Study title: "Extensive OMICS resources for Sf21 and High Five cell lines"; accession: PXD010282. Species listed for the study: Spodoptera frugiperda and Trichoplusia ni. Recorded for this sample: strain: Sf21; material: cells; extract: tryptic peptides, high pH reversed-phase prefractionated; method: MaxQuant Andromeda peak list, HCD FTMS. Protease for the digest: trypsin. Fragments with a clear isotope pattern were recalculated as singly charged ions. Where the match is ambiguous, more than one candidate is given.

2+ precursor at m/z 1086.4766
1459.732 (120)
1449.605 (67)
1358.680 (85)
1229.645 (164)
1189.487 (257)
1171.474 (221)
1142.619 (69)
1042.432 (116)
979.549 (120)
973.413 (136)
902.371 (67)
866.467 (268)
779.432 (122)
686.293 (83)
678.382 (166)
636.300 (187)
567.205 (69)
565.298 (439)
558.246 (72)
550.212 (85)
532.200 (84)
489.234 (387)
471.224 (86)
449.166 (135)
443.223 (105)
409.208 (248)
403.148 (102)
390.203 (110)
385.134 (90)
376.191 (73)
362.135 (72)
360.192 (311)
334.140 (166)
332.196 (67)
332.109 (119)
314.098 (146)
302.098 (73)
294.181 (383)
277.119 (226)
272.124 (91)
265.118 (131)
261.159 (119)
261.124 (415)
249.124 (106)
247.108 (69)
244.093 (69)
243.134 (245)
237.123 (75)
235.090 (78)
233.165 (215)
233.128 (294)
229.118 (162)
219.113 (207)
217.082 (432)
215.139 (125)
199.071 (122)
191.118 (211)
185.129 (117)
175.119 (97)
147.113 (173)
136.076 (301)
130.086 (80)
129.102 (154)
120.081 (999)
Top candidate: LAEEDQTDASEPYVEFIES, probability 90%
Chemical formula: C94H138N20O39
Mass error: -2.0 ppm
Intensity explained: 37%
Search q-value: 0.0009
Observed mass: 2170.939 Da
Cleavage: one end was not made by the enzyme
Residues whose order the peaks leave open: L1-A2, E3-D5, T7-D8, S10-E11, P12-Y13, V14-I17, E18-S19
Identified fragments: immonium F = 120.081 | immonium Y = 136.076 | b2+ = 185.129 | y2-H2O+ = 217.082 | y2+ = 235.090 | PYV internal = 360.192 | EFI internal = 390.203 | DASE internal = 403.148 | EPYV internal = 489.234 | b5+ = 558.246 | PYVEF internal = 636.300 | b6+ = 686.293 | b8+ = 902.371 | b9+ = 973.413 | b10-H2O+ = 1042.432 | b11-H2O+ = 1171.474 | b11+ = 1189.487 | b13+ = 1449.605